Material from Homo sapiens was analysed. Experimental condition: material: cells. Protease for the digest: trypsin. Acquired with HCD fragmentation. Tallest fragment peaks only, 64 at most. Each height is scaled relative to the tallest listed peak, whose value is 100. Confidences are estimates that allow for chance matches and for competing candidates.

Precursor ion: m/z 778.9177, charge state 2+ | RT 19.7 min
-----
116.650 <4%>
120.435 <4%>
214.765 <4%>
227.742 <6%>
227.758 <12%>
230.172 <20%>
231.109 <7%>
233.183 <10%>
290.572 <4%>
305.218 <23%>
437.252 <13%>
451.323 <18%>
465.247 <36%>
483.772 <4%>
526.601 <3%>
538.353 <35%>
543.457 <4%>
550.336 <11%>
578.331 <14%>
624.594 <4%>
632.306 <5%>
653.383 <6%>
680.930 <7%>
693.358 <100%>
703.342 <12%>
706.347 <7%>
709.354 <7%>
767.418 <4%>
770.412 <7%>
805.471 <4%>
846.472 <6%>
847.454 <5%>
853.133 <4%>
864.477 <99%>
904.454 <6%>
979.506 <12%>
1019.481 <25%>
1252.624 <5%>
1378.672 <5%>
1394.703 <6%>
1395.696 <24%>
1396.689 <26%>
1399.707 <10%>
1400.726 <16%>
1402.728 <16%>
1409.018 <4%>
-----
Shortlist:
  [+304.2071]-C[+57.0215]IDPNDSK[+304.2071] (secure)
PTMs: a TMTpro tag on the N-terminus, carbamidomethylation on C1 and a TMTpro tag on K8; Formula: C53[13C]14H111N13[15N]4O22S; Calculated mass: 1555.8161 Da; Error: +3.0 ppm; Matched intensity: 62%; Precursor neutral mass: 1555.821 Da; Specificity: one end was not made by the enzyme
Peaks accounted for: intact tag (305.218) | a_1 (437.252) | y_1 (451.323) | b_1 (465.247) | y_2 (538.353) | a_2 (550.336) | b_2 (578.331) | y_3 (653.383) | b_3 (693.358) | y_4 (767.418) | y_5-H2O (846.472) | y_5-NH3 (847.454) | y_5 (864.477) | b_5 (904.454) | y_6 (979.506) | b_6 (1019.481)